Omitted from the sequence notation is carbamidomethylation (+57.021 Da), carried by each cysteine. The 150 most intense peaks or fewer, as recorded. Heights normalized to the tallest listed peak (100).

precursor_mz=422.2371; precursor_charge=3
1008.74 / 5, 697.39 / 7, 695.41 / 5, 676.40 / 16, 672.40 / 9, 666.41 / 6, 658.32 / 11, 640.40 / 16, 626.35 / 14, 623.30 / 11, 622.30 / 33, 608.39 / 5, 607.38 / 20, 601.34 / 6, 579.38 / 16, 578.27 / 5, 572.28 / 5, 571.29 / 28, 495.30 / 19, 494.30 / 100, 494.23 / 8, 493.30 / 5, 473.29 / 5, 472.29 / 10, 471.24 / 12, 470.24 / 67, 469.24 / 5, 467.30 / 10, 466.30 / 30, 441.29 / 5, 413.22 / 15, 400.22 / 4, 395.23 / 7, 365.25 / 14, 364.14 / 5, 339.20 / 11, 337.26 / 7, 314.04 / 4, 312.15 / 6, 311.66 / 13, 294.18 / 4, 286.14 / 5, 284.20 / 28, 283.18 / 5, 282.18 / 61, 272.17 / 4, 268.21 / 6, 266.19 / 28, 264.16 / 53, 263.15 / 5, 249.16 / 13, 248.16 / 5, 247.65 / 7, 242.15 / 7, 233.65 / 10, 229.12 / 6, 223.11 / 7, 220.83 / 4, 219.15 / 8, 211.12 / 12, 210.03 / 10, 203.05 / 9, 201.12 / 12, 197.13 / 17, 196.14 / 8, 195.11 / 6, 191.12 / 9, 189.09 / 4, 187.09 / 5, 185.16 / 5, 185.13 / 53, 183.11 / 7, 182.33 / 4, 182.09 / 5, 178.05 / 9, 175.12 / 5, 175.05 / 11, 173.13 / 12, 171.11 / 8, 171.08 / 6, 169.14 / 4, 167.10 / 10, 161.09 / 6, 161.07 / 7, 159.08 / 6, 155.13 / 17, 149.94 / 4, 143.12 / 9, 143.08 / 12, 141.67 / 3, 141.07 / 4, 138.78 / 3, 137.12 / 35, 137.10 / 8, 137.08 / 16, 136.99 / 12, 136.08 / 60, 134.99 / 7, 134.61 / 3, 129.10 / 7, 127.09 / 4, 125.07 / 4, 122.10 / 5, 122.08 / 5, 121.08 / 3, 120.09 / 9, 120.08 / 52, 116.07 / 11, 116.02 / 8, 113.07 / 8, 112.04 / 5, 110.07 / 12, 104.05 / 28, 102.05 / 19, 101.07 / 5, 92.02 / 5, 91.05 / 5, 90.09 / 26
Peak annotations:
y1 +R(+10): 185.13
y2 +P: 282.18
y3 +M: 413.22
y4 +G: 470.24
y5 +T: 571.29
y6 +S: 658.32
b2 +VR(+10): 266.19
b3 +V: 365.25
b4 +E: 494.30
b4++: 247.65
b5 +L: 607.38
b2-NH3: 249.16
b6-H2O: 676.40
a3: 337.26
a4: 466.30
a5: 579.38
Imm-E: 102.05
Imm-M: 104.05
y2 iso1: 283.18
a4 iso1: 467.30
y4 iso1: 471.24
b4 iso1: 495.30
b5 iso1: 608.39
Sequence: VR(+10)VELSTGMPR(+10)
Chance of being right: 0.99
Theoretical neutral mass: 1263.6872 Da | Protein: Serine/arginine-rich splicing factor 7 (SRSF7, Q16629) | Organism: Homo sapiens | Neutral mass: 1263.689 Da | Residues whose order the peaks leave open: V1-R2

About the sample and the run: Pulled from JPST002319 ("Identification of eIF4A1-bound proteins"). Biological source: Homo sapiens. Conditions of this sample: strain: HEK293; material: cells; extract: streptavidin pulldown; silac mix: light naive cells vs heavy SBP-tagged eIF4A1-expressing cells. Protease for the digest: trypsin. Acquired on Q Exactive.